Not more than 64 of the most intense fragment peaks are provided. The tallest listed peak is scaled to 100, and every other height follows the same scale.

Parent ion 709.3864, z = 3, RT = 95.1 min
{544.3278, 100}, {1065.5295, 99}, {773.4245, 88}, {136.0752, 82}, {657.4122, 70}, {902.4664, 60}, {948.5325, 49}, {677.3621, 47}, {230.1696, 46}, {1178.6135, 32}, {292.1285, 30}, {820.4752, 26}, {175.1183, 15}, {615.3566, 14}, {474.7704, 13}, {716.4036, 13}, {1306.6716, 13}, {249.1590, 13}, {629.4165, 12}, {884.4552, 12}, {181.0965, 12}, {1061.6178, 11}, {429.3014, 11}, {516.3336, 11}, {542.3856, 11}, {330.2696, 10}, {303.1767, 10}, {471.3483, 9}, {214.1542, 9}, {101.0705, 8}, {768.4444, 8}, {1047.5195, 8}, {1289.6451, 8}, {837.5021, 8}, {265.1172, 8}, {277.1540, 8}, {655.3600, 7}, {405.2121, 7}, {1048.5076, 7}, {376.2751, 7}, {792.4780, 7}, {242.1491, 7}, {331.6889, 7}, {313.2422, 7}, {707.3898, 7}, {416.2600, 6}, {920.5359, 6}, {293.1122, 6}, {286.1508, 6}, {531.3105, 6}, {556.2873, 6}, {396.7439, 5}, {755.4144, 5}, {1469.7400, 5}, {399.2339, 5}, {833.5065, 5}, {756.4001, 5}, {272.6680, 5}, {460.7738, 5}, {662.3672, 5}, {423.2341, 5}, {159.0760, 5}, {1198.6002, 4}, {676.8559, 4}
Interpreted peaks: 101.0705 = imm(Q) | 136.0752 = imm(Y) | 159.0760 = a2 | 175.1183 = y1 | 214.1542 = int. QI-28 | 230.1696 = whole tag | 242.1491 = int. QI | 249.1590 = int. IY-28 | 265.1172 = int. YE-28 | 272.6680 = b3^2 | 277.1540 = int. IY | 286.1508 = y2-17 | 292.1285 = int. YQ | 293.1122 = int. YE | 303.1767 = y2 | 399.2339 = y3-17 | 405.2121 = int. IYQ | 416.2600 = y3 | 429.3014 = int. AK[TMT6plex] | 471.3483 = int. K[TMT6plex]I | 474.7704 = b6^2 | 516.3336 = a3 | 531.3105 = b7^2 | 542.3856 = int. AK[TMT6plex]I | 544.3278 = b3 | 615.3566 = y5 | 629.4165 = a4 | 657.4122 = b4 | 677.3621 = b9^2 | 716.4036 = y6 | 755.4144 = y7-18 | 756.4001 = b11^2 | 773.4245 = y7 | 792.4780 = a5 | 820.4752 = b5 | 884.4552 = y8-18 | 902.4664 = y8 | 920.5359 = a6 | 948.5325 = b6 | 1047.5195 = y9-18 | 1048.5076 = y9-17 | 1061.6178 = b7 | 1065.5295 = y9 | 1178.6135 = y10 | 1289.6451 = y11-17 | 1306.6716 = y11 | 1469.7400 = y12
Possible sequences:
* DAK[TMT6plex]IYQIYEGTAQIQR: 98%
Modifications: a TMT 6/10/11-plex tag on K3
Calculated monoisotopic mass: 2125.1371 Da
Precursor mass error: +0.1 ppm
Bonds covered: 12 of 15
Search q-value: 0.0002
Species: Felis catus
Order not shown by the fragments: D1-K3, A12-Q13

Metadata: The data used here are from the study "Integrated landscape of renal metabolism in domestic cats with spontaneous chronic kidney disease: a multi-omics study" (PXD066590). This sample is of Felis catus origin. The protein sample was treated with trypsin for digestion. Acquisition was done on Orbitrap Fusion Lumos.